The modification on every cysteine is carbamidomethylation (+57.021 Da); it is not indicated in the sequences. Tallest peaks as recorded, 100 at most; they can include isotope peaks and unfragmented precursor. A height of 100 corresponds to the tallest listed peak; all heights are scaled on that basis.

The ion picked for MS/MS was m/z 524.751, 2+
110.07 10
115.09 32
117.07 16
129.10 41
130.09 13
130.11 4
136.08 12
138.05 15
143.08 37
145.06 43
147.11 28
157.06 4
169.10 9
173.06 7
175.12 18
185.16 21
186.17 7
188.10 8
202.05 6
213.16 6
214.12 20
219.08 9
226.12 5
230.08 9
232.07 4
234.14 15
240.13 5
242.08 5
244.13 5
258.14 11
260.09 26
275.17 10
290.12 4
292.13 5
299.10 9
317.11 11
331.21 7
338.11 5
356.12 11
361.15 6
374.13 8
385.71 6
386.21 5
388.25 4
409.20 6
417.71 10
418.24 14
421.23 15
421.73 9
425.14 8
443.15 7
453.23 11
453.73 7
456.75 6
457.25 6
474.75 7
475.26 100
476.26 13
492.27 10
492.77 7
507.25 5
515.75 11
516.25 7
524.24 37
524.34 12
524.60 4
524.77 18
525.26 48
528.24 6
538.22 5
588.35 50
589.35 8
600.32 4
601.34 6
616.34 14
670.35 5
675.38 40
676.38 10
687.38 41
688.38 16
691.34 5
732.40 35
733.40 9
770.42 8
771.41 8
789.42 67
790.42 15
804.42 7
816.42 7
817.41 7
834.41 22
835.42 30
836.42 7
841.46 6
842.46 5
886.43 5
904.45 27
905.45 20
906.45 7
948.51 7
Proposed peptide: SGDGGSLGSGVR
Confidence: confident, 99%
Modifications: none; Molecular formula: C40H69N15O18; Calculated mass: 1047.4945 Da; Bonds covered: 9 of 11; Species: Cricetulus griseus
Assigned peaks: a(2) (117.07); b(2) (145.06); internal GD (173.06); y(1) (175.12); internal SGV-H2O (226.12); internal GDG (230.08); internal GSL-H2O (240.13); b(3)-H2O (242.08); internal SGV (244.13); internal GSL (258.14); b(3) (260.09); b(4)-H2O (299.10); b(4) (317.11); y(3) (331.21); b(5)-H2O (356.12); b(5) (374.13); y(4) (418.24); b(6)-H2O (443.15); y(5) (475.26); y(5) 13C (476.26); prec-H2O²⁺ (515.75); prec-H2O²⁺ 13C (516.25); y(6) (588.35); y(6) 13C (589.35); y(7) (675.38); y(7) 13C (676.38); y(8) (732.40); y(8) 13C (733.40); y(9)-H2O (771.41); y(9) (789.42); y(9) 13C (790.42); y(10)-H2O (886.43); y(10) (904.45)
Probably co-isolated: AAAM(ox)ANNLQK [z=2] - b(2) (143.08); y(1) (147.11); b(3) (214.12); y(2) (275.17); b(4) (361.15); y(3) (388.25); y(5) (616.34); y(6) (687.38); y(7) (834.41); y(8) (905.45)

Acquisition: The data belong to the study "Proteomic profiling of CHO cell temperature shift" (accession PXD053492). Sample: Cricetulus griseus. Sample conditions: strain: CHO-K1 (monoclonal antibody producing); material: cells; medium: SFM-II; treatment: 37 °C (no shift). The enzyme used for digestion was trypsin. Instrument: Orbitrap Eclipse (fragmentation by HCD).